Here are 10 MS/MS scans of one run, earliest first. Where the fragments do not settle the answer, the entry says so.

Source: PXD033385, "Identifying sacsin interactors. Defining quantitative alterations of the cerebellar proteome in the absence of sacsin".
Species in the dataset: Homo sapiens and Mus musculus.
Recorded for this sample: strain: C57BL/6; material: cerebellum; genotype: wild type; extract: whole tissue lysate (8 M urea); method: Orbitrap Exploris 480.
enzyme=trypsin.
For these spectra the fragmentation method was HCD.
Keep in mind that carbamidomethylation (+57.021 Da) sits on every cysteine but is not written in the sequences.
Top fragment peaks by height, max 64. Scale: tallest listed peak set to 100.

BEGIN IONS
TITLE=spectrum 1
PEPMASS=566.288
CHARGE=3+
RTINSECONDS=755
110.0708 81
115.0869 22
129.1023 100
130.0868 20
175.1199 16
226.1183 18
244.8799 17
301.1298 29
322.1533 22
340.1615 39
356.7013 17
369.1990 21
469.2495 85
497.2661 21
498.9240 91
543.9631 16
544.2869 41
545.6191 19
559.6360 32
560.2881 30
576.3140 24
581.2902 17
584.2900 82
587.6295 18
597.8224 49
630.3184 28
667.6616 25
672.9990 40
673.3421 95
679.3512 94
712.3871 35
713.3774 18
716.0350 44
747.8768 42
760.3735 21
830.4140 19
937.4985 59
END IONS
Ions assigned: 175.12 y1 +R, 369.20 y3 +HG, 497.27 y4 +Q, 584.29 y5 +S, 712.39 y6 +K, 356.70 y6^2+, 937.50 y8 +PQ, 469.25 y8^2+, 597.82 y11^2+ +GSL, 679.35 y12^2+ +Y, 747.88 y13^2+ +H, 498.92 y13^3+, 340.16 b3 +TTH, 760.37 b7, 322.15 b3-H2O, 560.29 parent-H2O^3+, 226.12 PQ internal, 301.13 HY internal, 110.07 Imm-H
Candidate: TTHYGSLPQKSQHGR 0.99
Intensity explained: 59%
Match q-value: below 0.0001

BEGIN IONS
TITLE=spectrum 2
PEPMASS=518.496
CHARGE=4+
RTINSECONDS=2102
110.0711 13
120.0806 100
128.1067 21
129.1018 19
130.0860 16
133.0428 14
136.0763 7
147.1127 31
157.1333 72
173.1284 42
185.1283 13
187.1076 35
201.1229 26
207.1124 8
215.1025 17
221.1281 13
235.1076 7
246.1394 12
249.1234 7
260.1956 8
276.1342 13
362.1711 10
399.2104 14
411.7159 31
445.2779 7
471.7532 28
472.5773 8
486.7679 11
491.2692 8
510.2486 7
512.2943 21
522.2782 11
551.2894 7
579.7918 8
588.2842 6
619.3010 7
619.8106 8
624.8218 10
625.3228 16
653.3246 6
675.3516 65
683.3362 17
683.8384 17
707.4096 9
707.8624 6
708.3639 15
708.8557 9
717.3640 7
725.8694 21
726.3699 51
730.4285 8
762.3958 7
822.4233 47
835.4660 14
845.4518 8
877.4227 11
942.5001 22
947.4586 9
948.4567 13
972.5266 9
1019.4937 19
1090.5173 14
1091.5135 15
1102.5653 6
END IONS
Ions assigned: 147.11 y1 +K, 730.43 y6, 845.45 y7 +D, 942.50 y8 +P, 471.75 y8^2+, 522.28 y9^2+ +T, 579.79 y10^2+ +D, 653.32 y11^2+ +F, 129.10 y1-H2O, 130.09 y1-NH3, 120.08 Imm-F, 133.04 Imm-C(cam)
Candidate: GRGTFCSFDTPDEAIRNK 0.90
Intensity explained: 24%
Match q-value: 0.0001

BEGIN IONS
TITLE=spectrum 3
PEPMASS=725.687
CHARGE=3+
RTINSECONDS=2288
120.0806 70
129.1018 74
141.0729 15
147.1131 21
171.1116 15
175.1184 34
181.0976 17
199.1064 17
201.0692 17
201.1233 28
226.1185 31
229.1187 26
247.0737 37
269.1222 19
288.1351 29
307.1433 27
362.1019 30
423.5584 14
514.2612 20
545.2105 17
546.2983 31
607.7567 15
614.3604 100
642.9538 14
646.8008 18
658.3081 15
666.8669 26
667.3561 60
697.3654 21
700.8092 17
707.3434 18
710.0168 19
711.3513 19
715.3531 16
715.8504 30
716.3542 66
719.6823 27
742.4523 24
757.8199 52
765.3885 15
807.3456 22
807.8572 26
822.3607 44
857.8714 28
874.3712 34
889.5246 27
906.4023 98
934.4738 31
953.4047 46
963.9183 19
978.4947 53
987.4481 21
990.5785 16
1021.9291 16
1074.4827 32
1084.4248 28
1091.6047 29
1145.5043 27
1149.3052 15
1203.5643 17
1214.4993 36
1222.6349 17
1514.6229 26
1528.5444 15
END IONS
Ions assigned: 175.12 y1 +R, 614.36 y6, 742.45 y7 +K, 889.52 y8 +F, 990.58 y9 +T, 1091.60 y10 +T, 822.36 b8, 953.40 b9 +M, 1084.42 b10 +M, 719.68 parent-H2O^3+, 120.08 Imm-F
Candidate: RSSSSSTEMMTTFKPALSAR 0.90
Intensity explained: 24%
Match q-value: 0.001

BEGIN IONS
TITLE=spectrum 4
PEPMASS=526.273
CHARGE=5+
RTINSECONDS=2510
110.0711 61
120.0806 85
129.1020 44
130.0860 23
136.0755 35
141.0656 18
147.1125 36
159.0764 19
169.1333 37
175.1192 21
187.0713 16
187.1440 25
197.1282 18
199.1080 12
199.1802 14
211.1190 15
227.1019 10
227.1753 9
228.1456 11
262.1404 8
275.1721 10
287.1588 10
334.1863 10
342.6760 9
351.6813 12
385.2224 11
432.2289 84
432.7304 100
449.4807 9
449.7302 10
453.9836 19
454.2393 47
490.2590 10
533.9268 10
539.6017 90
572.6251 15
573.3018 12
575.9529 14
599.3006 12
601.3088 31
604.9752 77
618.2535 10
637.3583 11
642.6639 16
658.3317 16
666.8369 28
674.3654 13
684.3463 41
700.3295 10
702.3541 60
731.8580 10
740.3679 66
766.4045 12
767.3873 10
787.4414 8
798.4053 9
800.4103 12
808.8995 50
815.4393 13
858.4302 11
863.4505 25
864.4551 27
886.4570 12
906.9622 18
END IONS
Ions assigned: 147.11 y1 +K, 275.17 y3 +GA, 490.26 y5 +SQ, 666.84 y12^2+, 740.37 y13^2+ +F, 808.90 y14^2+ +H, 539.60 y14^3+, 858.43 y15^2+ +V, 572.63 y15^3+, 906.96 y16^2+ +P, 604.98 y16^3+, 642.66 y17^3+ +L, 228.15 b2 +AR, 454.24 b4 +PE, 601.31 b5 +F, 702.35 b6 +T, 351.68 b6^2+, 815.44 b7 +L, 129.10 y1-H2O, 130.09 y1-NH3, 573.30 y6-H2O, 731.86 y13-NH3^2+, 211.12 b2-NH3, 684.35 b6-H2O, 342.68 b6-H2O^2+, 798.41 b7-NH3, 674.37 a6, 787.44 a7, 169.13 PV-CO internal, 197.13 PV internal, 199.11 PE-CO internal, 227.10 PE internal, 334.19 PVH internal, 110.07 Imm-H, 120.08 Imm-F, 136.08 Imm-Y
Candidate: ARPEFTLPVHFYGRVEHTSQGAK 0.99
Intensity explained: 66%
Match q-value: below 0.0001

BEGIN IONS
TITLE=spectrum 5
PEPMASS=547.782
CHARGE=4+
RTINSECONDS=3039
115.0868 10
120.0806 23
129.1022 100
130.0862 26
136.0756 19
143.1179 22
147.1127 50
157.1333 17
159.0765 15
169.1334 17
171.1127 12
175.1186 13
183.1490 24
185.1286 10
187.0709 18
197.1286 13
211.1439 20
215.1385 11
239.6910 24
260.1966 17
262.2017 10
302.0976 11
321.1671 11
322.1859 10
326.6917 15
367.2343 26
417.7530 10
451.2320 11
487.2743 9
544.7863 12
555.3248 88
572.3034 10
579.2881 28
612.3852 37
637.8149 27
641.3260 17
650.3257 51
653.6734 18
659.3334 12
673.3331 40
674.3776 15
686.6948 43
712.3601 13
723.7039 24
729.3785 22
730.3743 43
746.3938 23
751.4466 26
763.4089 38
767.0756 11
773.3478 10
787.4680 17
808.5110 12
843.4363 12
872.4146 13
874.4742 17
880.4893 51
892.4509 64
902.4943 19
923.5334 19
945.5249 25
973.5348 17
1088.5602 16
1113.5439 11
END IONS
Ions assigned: 147.11 y1 +K, 260.20 y2 +L, 674.38 y5 +EER, 787.47 y6 +L, 902.49 y7 +D, 973.53 y8 +A, 487.27 y8^2+, 1088.56 y9 +D, 544.79 y9^2+, 637.81 y11^2+ +DA, 673.33 y12^2+ +A, 572.30 b6, 659.33 b7 +S, 730.37 b8 +A, 129.10 y1-H2O, 130.09 y1-NH3, 641.33 b7-H2O, 321.17 b7-H2O^2+, 712.36 b8-H2O, 302.10 DAD internal
Candidate: KAEATASALADADADLEERLK 0.99
Intensity explained: 33%
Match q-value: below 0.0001
Likely also present: RVVAEPVELAQEFR, 3+, precursor 548.30. Ions: 175.12 y1, 322.19 y2, 451.23 y3, 555.32 b5, 579.29 y4, 650.33 y5, 751.45 b7, 763.41 y6, 880.49 b8, 892.45 y7

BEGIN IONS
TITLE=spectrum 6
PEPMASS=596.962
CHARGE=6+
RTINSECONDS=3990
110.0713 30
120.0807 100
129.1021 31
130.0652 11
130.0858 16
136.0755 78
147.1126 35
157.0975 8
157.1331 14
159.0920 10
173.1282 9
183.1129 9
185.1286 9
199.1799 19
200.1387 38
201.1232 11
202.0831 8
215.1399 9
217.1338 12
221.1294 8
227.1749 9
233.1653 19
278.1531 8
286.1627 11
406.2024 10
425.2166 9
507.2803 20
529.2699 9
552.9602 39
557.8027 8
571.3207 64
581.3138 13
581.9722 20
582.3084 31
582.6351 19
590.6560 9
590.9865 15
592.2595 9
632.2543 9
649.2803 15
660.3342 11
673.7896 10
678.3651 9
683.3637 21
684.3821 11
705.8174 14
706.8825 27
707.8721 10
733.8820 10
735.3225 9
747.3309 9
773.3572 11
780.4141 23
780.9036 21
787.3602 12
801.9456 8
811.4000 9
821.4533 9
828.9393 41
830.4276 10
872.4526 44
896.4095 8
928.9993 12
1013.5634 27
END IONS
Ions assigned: 147.11 y1 +K, 278.15 y2 +M, 425.22 y3 +F, 581.31 y5 +VG, 678.37 y12^2+, 706.88 y13^2+ +G, 780.41 y14^2+ +F, 828.94 y15^2+ +P, 552.96 y15^3+, 872.45 y16^2+ +S, 581.97 y16^3+, 929.00 y17^2+ +I, 649.28 b10^2+, 705.82 b11^2+ +L, 787.36 b12^2+ +Y, 129.10 y1-H2O, 130.09 y1-NH3, 200.14 a2, 157.10 VG internal, 173.13 IS-CO internal, 183.11 IS-H2O internal, 201.12 IS internal, 507.28 NRVH internal, 110.07 Imm-H, 120.08 Imm-F, 136.08 Imm-Y, 582.31 y16^3+ isotope
Candidate: NIQDNRVHCCLYFISPFGHGLRPVDVGFMK 0.90
Intensity explained: 59%
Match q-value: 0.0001

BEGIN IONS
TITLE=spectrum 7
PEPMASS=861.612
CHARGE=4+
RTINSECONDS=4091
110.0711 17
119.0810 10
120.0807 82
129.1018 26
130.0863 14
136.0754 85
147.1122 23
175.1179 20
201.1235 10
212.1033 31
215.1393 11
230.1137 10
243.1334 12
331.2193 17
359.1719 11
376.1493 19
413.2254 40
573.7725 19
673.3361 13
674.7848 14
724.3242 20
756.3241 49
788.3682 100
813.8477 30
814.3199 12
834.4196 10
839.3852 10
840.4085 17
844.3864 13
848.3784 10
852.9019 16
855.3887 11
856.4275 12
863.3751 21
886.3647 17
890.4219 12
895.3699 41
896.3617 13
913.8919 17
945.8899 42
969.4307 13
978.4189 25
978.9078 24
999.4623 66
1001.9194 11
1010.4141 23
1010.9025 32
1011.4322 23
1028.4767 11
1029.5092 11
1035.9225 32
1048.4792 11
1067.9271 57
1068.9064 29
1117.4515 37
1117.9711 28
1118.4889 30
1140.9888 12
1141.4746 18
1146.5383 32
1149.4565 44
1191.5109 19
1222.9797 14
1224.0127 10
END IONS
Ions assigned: 175.12 y1 +R, 331.22 y2 +R, 839.39 y6, 674.78 y11^2+, 756.32 y12^2+ +Y, 813.85 y13^2+ +D, 895.37 y14^2+ +Y, 945.89 y15^2+ +T, 1010.41 y16^2+ +E, 1067.93 y17^2+ +D, 1149.46 y18^2+ +Y, 1222.98 y19^2+ +F, 413.23 b4, 673.34 b6 +PY, 788.37 b7 +D, 999.46 b9 +PN, 1146.54 b10 +F, 573.77 b10^2+, 724.32 y12-CH4SO^2+, 863.38 y14-CH4SO^2+, 886.36 y14-H2O^2+, 913.89 y15-CH4SO^2+, 978.42 y16-CH4SO^2+, 1035.92 y17-CH4SO^2+, 212.10 PN internal, 359.17 PNF internal, 376.15 PYD internal, 120.08 Imm-F, 136.08 Imm-Y
Candidate: GRAQPYDPNFYDETYDYGGFTM[+15.9949]MFDDRR 0.75; or GRAQPYDPNFYDETYDYGGFTMM[+15.9949]FDDRR 0.25

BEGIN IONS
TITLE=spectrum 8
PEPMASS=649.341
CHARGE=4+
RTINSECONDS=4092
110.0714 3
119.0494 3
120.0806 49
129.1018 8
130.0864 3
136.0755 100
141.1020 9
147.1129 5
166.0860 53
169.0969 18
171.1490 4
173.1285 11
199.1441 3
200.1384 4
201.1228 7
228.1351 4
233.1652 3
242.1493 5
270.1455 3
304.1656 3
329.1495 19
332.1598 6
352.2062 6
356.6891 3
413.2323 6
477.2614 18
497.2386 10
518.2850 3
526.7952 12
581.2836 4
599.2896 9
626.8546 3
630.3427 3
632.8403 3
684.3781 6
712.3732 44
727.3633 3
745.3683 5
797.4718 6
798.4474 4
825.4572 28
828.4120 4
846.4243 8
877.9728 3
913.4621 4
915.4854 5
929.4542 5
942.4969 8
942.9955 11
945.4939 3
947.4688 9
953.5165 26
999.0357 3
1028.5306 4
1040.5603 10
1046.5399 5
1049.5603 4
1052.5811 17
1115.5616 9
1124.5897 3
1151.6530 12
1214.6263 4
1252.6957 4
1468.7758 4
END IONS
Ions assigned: 166.09 y1 +F, 329.15 y2 +Y, 497.24 y4 +PA, 599.29 b6, 712.37 b7 +L, 356.69 b7^2+, 825.46 b8 +I, 413.23 b8^2+, 953.52 b9 +Q, 477.26 b9^2+, 1052.58 b10 +V, 526.80 b10^2+, 1151.65 b11 +V, 1252.70 b12 +T, 626.85 b12^2+, 1468.78 b14 +TD, 877.97 b17^2+ +GKT, 942.50 b18^2+ +E, 999.04 b19^2+ +L, 1049.56 b20^2+ +T, 581.28 b6-H2O, 518.29 b10-NH3^2+, 1040.56 b20-H2O^2+, 1124.59 b22-H2O^2+, 684.38 a7, 141.10 PA-CO internal, 169.10 PA internal, 171.15 VV-CO internal, 173.13 SL-CO internal, 199.14 VV internal, 200.14 QV-CO internal, 201.12 SL internal, 228.14 QV internal, 242.15 IQ internal, 270.15 TPA internal, 332.16 PAY internal, 120.08 Imm-F, 136.08 Imm-Y, 943.00 b18^2+ isotope
Candidate: RPNSGSLIQVVTTDGKTELTPAYF 0.99
Intensity explained: 82%
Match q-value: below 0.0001

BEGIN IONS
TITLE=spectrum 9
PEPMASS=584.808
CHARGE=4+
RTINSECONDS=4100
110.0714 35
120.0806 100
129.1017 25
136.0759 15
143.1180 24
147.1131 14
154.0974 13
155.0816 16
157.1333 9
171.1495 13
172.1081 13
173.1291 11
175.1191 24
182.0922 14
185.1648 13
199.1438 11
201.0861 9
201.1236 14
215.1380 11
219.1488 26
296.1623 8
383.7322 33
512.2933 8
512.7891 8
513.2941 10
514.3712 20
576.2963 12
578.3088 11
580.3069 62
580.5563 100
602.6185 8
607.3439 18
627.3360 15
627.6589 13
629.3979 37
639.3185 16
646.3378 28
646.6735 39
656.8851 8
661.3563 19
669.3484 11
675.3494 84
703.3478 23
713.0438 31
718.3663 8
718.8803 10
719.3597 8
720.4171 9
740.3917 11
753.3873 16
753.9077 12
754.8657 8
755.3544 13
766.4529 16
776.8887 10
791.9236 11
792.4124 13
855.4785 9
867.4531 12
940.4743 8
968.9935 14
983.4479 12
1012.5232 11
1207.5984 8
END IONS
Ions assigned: 175.12 y1 +R, 514.37 y4 +ILI, 629.40 y5 +D, 766.45 y6 +H, 383.73 y6^2+, 578.31 y14^3+, 627.34 y15^3+ +F, 646.34 y16^3+ +G, 1012.52 y17^2+ +S, 675.35 y17^3+, 713.04 y18^3+ +L, 512.29 y8-H2O^2+, 182.09 b2-H2O, 296.16 b3-NH3, 639.32 b12-H2O^2+, 703.35 b13-H2O^2+, 172.11 a2, 580.31 parent-H2O^4+, 580.56 parent-NH3^4+, 173.13 LS-CO internal, 201.12 LS internal, 110.07 Imm-H, 120.08 Imm-F, 136.08 Imm-Y, 646.67 y16^3+ isotope
Candidate: QALSGFGYRLSDQFHDILIR 0.90
Intensity explained: 61%
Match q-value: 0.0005

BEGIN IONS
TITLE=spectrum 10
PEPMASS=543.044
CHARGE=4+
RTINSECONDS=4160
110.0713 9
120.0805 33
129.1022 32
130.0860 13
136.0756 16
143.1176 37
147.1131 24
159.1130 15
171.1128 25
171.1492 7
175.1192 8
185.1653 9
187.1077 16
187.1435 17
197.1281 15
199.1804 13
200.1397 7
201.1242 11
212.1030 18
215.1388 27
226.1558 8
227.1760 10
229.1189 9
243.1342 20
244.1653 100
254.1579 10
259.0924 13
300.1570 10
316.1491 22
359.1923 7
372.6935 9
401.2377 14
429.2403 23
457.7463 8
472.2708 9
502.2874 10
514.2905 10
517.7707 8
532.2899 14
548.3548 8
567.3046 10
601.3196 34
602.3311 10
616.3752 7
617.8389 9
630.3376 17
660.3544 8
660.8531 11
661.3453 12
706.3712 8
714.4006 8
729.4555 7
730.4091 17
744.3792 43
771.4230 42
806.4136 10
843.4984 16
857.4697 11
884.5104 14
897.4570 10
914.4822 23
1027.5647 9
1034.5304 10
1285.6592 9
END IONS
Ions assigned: 147.11 y1 +K, 244.17 y2 +P, 359.19 y3 +D, 472.27 y4 +L, 601.32 y5 +E, 714.40 y6 +I, 771.42 y7 +G, 884.51 y8 +L, 254.16 b2 +RP, 630.34 b5 +FTQ, 744.38 b6 +N, 372.69 b6^2+, 857.47 b7 +L, 429.24 b7^2+, 914.48 b8 +G, 457.75 b8^2+, 1027.56 b9 +L, 514.29 b9^2+, 1285.66 b11 +EE, 129.10 y1-H2O, 130.09 y1-NH3, 226.16 y2-H2O, 897.46 b8-NH3, 143.12 LG-CO internal, 171.11 LG internal, 201.12 LD-CO internal, 215.14 LE-CO internal, 229.12 LD internal, 243.13 LE internal, 259.09 EE internal, 300.16 GLE internal, 120.08 Imm-F
Candidate: RPFTQNLGLEELGIELDPK 0.99
Intensity explained: 64%
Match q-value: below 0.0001